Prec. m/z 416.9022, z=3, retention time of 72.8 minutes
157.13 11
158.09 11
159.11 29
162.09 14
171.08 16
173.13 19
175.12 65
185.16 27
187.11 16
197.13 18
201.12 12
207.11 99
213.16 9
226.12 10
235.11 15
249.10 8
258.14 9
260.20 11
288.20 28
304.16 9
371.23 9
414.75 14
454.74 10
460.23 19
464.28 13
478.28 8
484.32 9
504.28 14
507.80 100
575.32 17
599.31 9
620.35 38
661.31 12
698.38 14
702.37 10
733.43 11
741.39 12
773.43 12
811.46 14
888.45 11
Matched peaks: 175.12 y1+; 460.23 y4+; 414.75 y7++; 464.28 y8++; 507.80 y9++; 235.11 b2+; 158.09 y1-NH3+; 599.31 y5-NH3+; 698.38 y6-NH3+; 811.46 y7-NH3+; 207.11 a2+; 159.11 internal SV-CO; 185.16 internal VL-CO; 187.11 internal SV; 213.16 internal VL
Match: SFSVLVRPGMR
Match confidence: 99%
Error: +3.1 ppm | Share of listed intensity explained: 58% | Backbone bonds with an ion: 5 of 10 | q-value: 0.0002 | Protein: 2''-deoxycytidine 5''-triphosphate deaminase-like protein (SPO2498, Q5LQJ2) | Species: Ruegeria pomeroyi | Measured neutral mass: 1247.685 Da

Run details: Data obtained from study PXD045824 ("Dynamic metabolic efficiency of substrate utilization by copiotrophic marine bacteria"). The study covers Alteromonas macleodii and Ruegeria pomeroyi DSS-3. Experimental condition: strain: DSS-3; material: cells; medium: glucose + acetate. Digestion of the proteins employed trypsin. Instrument used: Orbitrap Fusion.